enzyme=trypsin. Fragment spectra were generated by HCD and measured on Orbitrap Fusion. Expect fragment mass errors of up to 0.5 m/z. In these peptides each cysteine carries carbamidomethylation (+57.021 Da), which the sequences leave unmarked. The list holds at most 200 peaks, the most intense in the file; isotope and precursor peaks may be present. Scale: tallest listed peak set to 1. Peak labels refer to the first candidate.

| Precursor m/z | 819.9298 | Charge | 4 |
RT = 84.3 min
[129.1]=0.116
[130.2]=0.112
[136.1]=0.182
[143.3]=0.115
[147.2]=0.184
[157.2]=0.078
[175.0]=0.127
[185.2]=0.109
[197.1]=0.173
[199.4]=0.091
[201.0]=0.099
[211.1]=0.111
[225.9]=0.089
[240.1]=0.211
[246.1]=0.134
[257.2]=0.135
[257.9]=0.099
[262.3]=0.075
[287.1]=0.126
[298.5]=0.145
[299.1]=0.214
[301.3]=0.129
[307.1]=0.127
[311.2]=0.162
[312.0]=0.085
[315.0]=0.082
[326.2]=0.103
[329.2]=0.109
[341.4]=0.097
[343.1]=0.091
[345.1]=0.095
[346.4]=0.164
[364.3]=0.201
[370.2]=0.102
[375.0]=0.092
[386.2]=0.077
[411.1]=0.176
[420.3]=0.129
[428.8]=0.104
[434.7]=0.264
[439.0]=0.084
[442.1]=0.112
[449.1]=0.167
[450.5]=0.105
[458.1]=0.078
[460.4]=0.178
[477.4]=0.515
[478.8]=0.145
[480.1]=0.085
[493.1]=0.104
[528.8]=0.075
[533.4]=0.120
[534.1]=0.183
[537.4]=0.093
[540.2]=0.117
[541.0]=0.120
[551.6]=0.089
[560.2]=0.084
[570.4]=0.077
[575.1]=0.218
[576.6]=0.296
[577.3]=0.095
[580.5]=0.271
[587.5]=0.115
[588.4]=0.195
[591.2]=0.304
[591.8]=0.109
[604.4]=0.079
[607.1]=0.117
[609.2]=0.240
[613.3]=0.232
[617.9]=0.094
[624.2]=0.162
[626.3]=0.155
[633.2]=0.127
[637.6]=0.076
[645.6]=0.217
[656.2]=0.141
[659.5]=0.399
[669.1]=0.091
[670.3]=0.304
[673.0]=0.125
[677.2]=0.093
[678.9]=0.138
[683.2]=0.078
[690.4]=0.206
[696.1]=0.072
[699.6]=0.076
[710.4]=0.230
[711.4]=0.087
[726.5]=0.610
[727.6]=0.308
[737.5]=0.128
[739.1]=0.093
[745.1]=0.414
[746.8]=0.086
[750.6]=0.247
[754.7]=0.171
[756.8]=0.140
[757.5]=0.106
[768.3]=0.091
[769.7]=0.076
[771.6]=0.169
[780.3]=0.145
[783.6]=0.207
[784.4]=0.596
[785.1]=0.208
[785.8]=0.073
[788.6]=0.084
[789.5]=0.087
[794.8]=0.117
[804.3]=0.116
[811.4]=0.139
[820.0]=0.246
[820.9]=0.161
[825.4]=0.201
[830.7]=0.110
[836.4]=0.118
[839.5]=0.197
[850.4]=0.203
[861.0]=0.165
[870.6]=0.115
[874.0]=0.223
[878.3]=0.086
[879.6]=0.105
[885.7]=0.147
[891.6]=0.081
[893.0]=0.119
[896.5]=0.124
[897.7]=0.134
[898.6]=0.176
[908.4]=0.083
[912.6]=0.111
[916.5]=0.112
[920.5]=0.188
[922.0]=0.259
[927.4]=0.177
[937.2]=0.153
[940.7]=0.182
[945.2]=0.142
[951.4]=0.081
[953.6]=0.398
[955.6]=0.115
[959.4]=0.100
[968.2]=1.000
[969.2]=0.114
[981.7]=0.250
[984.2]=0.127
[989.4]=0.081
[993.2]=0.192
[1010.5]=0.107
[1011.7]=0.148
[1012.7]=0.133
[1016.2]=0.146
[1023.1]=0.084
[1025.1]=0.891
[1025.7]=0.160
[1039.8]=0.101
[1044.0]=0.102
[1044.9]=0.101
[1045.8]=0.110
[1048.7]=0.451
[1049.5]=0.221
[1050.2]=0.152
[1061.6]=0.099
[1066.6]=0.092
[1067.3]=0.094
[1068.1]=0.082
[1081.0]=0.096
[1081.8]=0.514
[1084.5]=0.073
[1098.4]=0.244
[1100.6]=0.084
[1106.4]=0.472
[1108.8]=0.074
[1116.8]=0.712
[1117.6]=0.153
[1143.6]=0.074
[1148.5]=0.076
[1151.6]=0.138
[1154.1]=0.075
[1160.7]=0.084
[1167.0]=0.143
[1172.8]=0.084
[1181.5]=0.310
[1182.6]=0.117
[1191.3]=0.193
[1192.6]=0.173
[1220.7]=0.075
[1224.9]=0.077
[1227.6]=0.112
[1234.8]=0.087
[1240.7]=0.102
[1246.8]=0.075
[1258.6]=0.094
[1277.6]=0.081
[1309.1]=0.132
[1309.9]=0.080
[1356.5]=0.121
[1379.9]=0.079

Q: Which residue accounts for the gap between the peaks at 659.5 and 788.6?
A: The difference is 129.1, which corresponds to glutamate (E), residue mass 129.0.

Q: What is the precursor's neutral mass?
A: Neutral mass = 4 × (m/z − 1.00728) = 3275.690 Da.

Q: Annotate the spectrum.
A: 147.2 [y1], 346.4 [y3], 588.4 [y5], 659.5 [y6], 788.6 [y7], 916.5 [y8], 1048.7 [y19++], 699.6 [y19+++], 1106.4 [y20++], 1191.3 [y22++], 613.3 [b5], 726.5 [b6], 839.5 [b7], 896.5 [b8], 953.6 [b9], 477.4 [b9++], 1066.6 [b10], 968.2 [b18++], 745.1 [b21+++], 1181.5 [b22++], 570.4 [y5-H2O], 1220.7 [b12-H2O], 1116.8 [b21++ or y10], 727.6 [b6 isotope]

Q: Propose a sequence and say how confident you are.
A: RVPMEILGGLDGDEPARQLIAEQEAEIAQK
Confidence: confident

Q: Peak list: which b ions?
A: b5, b6, b7, b8, b9, b10, b18, b21 and b22.

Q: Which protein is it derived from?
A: Uncharacterized protein (BK022_07870, A0A1S1P7I6), residues 31 to 60.

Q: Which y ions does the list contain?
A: y1, y3, y5, y6, y7, y8, y19, y20 and y22.